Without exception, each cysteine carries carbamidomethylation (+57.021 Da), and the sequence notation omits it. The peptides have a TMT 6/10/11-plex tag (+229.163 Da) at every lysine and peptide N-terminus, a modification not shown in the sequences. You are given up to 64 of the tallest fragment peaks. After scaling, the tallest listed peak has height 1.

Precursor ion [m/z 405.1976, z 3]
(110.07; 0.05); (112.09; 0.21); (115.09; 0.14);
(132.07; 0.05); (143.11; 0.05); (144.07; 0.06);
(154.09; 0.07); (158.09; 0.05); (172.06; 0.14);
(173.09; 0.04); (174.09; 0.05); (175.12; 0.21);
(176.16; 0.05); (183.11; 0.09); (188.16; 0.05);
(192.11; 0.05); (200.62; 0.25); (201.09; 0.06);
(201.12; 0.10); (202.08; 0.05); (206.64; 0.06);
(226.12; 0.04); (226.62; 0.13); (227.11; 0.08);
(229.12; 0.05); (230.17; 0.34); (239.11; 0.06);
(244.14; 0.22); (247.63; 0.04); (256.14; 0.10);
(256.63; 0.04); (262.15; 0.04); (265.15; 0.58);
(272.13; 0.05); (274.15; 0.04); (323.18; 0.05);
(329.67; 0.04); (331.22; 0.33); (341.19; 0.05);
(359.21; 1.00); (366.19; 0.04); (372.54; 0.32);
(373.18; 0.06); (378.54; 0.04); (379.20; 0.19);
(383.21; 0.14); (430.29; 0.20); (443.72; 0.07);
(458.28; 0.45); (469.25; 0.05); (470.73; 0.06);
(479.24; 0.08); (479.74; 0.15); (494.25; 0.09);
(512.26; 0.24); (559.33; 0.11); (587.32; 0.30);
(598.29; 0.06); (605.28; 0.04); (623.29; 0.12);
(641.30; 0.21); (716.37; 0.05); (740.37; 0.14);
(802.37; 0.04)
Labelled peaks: 175.12 y1 +R; 359.21 b1 +E; 458.28 b2 +V; 587.32 b3 +E; 716.37 b4 +E; 158.09 y1-NH3; 244.14 y2-H3PO4; 200.62 y3-H3PO4 2+; 265.15 y4-H3PO4 2+; 329.67 y5-H3PO4 2+; 379.20 y6-H3PO4 2+; 331.22 a1; 430.29 a2; 559.33 a3; 372.54 precursor-H3PO4 3+; 201.12 internal-VE-CO; 229.12 internal-VE; 112.09 immonium R-NH3; 230.17 whole tag
Peptide: EVEERS[+79.9663]R [almost certain]
Modified residues: phosphorylation on S6; Elemental formula: C43[13C]4H82N14[15N]O20P; Theoretical neutral mass: 1212.5703 Da; Matched intensity: 60%; Backbone bonds with an ion: 5 of 6; Neutral mass: 1212.571 Da

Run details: Species: Homo sapiens. Experimental condition: strain: KKU-100; material: biliary tract cancer cells; extract: IMAC phosphopeptide enrichment. Digestion was done with trypsin. MS used: Q Exactive.